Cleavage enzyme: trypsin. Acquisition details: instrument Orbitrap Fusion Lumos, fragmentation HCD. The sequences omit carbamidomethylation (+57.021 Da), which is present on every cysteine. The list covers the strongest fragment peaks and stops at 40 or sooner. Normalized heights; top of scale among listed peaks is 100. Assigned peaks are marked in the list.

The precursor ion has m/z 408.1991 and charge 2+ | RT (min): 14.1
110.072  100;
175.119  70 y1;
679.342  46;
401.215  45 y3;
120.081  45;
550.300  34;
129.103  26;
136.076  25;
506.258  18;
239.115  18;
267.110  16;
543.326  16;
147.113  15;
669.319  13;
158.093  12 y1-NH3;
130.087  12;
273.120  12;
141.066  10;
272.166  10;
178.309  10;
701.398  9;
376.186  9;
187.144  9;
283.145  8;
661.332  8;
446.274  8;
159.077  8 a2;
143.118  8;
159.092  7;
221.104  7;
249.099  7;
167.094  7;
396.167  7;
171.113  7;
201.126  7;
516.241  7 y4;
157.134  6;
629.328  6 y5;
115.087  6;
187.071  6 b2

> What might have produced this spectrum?
ADLDPER, highly likely, 95%

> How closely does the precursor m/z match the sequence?
With a calculated m/z of 408.1983, the error comes to +1.9 ppm.

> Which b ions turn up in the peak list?
b2.